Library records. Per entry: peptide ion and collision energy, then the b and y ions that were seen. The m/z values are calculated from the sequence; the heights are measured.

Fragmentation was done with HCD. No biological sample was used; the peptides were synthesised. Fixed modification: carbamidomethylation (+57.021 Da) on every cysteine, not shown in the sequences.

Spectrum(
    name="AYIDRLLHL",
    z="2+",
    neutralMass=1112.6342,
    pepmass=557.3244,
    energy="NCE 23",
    mz_values=[132.1019,235.1077,269.1608,326.2187,348.1918,382.2449,440.2742,491.7771,521.8058,619.3198,651.4301,732.4039,766.4570,845.4880,879.5411,982.5469],
    intensity_values=[4,9,34,2,1,4,11,100,8,2,6,5,10,48,17,5],
    annotation=["y1","b2","y2","y5^2","b3","y3","y7^2","b8^2","y8^2","b5","y5","b6","y6","b7","y7","b8"]
)

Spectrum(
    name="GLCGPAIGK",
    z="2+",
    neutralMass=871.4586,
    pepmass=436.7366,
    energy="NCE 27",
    mz_values=[147.1128,171.1128,204.1343,243.1577,317.2183,331.1435,351.6838,388.2554,408.2258,485.3082,542.3297,556.2548,669.3389,702.3604],
    intensity_values=[12,26,20,2,9,11,61,3,4,22,63,5,2,100],
    annotation=["y1","b2","y2","y5^2","y3","b3","y7^2","y4","y8^2","y5","y6","b6","b7","y7"]
)

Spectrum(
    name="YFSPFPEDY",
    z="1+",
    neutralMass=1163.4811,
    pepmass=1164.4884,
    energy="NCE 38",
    mz_values=[182.0812,297.1081,311.1390,398.1711,426.1507,495.2238,523.2035,642.2922,670.2719],
    intensity_values=[48,28,40,15,11,5,100,1,10],
    annotation=["y1","y2","b2","b3","y3","b4","y4","b5","y5"]
)

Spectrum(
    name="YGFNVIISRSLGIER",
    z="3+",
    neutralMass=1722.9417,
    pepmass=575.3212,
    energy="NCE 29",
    mz_values=[175.1190,221.0921,368.1605,415.7458,459.2618,474.2671,482.2034,515.8038,572.3458,581.2719,587.3511,621.8801,674.3832,678.9016,694.3559,752.4357,780.9465],
    intensity_values=[5,15,5,2,10,5,5,32,97,6,1,41,3,73,1,55,100],
    annotation=["y1","b2","b3","y7^2","y8^2","y4","b4","y9^2","y10^2","b5","y5","y11^2","y6","y12^2","b6","y13^2","y14^2"]
)

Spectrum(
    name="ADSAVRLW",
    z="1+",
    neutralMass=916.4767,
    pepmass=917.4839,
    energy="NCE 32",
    mz_values=[274.1034,318.1812,345.1405,444.2089,474.2823,600.3100,644.3879,713.3940,731.4199],
    intensity_values=[4,2,9,6,4,17,1,8,100],
    annotation=["b3","y2","b4","b5","y3","b6","y5","b7","y6"]
)

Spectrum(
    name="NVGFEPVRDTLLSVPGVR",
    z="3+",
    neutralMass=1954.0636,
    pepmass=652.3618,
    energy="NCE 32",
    mz_values=[175.1190,214.1186,214.6344,271.1401,428.2616,527.3300,614.3621,704.9172,727.4461,769.4385,840.5302,842.9727,871.4834,941.5778,1115.5480,1228.6321],
    intensity_values=[3,14,2,4,13,2,9,21,5,10,1,10,100,2,1,1],
    annotation=["y1","b2","y4^2","b3","y4","y5","y6","y13^2","y7","y14^2","y8","y15^2","y16^2","y9","b10","b11"]
)

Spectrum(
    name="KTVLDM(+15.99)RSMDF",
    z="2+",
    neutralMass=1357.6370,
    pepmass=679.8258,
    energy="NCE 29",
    mz_values=[166.0863,230.1499,281.1132,329.2183,442.3024,539.7728,557.3293,597.2863,802.3222,917.3492,1030.4332,1129.5016,1230.5493],
    intensity_values=[15,39,9,28,15,15,35,76,87,74,100,93,74],
    annotation=["y1","b2","y2","b3","b4","b9^2","b5","b10^2","y6","y7","y8","y9","y10"]
)

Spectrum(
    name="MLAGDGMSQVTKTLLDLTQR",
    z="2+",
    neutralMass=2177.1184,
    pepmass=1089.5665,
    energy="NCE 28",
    mz_values=[175.1190,245.1318,404.2252,488.2173,517.3093,632.3362,676.2793,745.4203,751.9305,763.3113,845.9614,858.5043,891.3699,903.4749,931.9857,959.5520,967.5042,990.4383,1024.0463,1087.6470,1188.6947,1219.5809,1287.7631,1320.6287,1415.8217,1433.7126,1502.8536,1546.7968,1661.8237],
    intensity_values=[10,5,12,4,63,18,6,16,10,4,100,17,9,11,37,32,63,18,6,17,48,4,21,4,6,6,13,4,15],
    annotation=["y1","b2","y3","b5","y4","y5","b7","y6","y13^2","b8","y15^2","y7","b9","y16^2","y17^2","y8","y18^2","b10","y19^2","y9","y10","b12","y11","b13","y12","b14","y13","b15","b16"]
)